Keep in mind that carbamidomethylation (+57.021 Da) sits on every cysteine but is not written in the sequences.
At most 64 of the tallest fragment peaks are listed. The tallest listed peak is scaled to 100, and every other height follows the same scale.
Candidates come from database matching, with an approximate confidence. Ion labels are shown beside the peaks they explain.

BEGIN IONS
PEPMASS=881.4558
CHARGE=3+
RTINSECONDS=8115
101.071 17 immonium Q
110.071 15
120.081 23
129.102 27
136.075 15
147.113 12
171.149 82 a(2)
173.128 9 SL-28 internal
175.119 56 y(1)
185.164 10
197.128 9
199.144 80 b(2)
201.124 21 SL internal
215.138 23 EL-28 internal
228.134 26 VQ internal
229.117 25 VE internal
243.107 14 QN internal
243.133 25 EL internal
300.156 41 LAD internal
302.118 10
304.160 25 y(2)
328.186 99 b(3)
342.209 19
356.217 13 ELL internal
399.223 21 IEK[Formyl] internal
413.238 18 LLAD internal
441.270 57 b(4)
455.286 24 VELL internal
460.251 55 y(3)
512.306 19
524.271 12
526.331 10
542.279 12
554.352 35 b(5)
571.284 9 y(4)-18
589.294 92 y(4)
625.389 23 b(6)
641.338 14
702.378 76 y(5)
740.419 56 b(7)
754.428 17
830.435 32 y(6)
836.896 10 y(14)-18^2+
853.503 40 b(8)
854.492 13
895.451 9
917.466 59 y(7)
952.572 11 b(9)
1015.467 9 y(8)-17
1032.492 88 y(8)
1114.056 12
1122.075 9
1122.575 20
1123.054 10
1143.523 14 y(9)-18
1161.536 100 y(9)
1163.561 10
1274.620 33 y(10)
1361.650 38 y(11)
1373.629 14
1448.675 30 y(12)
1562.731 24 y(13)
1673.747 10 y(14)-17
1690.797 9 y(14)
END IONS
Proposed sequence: VVELLADIVQNSSLEDSQIEK[Formyl]ER - probable, 90%
Molecular formula: C112H188N30O43 | Precursor mass error: +0.3 ppm | Share of listed intensity explained: 83% | Bonds covered: 21 of 22 | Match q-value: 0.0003 | Protein's organism: Mus musculus

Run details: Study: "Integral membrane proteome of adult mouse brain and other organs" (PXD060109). The biological material was derived from Mus musculus. Sample details: genotype: wild type; material: heart; extract: integral membrane fraction (carbonate-extracted); time: adult. Digestion of the proteins employed trypsin.